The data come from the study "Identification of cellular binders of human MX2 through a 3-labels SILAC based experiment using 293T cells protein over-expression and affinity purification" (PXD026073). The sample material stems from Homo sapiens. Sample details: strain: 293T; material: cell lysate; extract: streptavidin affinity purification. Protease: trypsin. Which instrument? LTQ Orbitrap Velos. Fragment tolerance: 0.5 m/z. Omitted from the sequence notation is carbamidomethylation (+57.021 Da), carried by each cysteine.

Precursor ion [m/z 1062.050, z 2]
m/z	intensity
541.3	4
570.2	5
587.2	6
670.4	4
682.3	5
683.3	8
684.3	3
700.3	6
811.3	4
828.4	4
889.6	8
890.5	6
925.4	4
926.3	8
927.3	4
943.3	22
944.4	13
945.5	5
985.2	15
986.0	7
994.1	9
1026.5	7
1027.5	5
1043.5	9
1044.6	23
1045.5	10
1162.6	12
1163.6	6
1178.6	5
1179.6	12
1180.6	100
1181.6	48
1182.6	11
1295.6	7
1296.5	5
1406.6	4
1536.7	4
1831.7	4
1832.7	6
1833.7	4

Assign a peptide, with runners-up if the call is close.
NTELELQDPGQVEK[Label:13C(6)15N(2)]EIHK[Label:13C(6)15N(2)] (almost certain)

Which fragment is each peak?
670.4 y5, 1026.5 y8, 1180.6 y10, 1295.6 y11, 1536.7 y13, 587.2 b5, 700.3 b6, 828.4 b7, 943.3 b8, 1831.7 b16, 985.2 b17++, 1162.6 y10-H2O, 1406.6 y12-NH3, 570.2 b5-NH3, 682.3 b6-H2O, 683.3 b6-NH3, 811.3 b7-NH3, 925.4 b8-H2O, 926.3 b8-NH3, 684.3 b6-NH3 isotope, 927.3 b8-NH3 isotope, 944.4 b8 isotope, 1027.5 y8 isotope, 1181.6 y10 isotope, 1832.7 b16 isotope

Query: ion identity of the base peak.
m/z 1180.6 represents y10, namely the last 10 residues (PGQVEKEIHK), charge 1+.

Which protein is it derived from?
Interferon-induced GTP-binding protein Mx2 (MX2, P20592), residues 175 to 192.

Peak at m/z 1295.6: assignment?
Peak m/z 1295.6 -> y11: the last 11 residues (DPGQVEKEIHK), charge 1+.